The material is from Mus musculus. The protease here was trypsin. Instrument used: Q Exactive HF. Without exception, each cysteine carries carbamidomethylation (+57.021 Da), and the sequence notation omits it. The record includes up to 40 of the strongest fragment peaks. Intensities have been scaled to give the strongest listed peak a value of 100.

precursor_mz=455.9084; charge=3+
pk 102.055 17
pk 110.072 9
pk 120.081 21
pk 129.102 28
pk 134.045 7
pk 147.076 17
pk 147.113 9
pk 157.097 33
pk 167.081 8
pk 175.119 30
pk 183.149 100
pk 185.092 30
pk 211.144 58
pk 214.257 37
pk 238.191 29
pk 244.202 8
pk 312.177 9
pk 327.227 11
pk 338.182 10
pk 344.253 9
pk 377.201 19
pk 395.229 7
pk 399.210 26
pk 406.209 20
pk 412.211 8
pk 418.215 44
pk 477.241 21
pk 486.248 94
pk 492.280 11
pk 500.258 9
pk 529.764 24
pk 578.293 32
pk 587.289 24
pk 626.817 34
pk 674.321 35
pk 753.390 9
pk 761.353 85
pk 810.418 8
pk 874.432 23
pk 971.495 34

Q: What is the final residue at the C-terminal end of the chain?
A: Arginine, R.

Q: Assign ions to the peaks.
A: y1 +R 175.119, y2 +H 312.177, y3 +S 399.210, y4 +T 500.258, y5 +S 587.289, y6 +S 674.321, y7 +S 761.353, y8 +L 874.432, y9 +P 971.495, y9++ 486.248, y10++ +S 529.764, y11++ +P 578.293, y12++ +P 626.817, y12+++ 418.215, b2 +LP 211.144, b4 +PS 395.229, b5 +P 492.280, y9-H2O++ 477.241, a2 183.149, int PS-CO 157.097, int PS-H2O 167.081, int PS 185.092, imm. H 110.072

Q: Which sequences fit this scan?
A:
1. LPPSPLSSSTSHR 0.99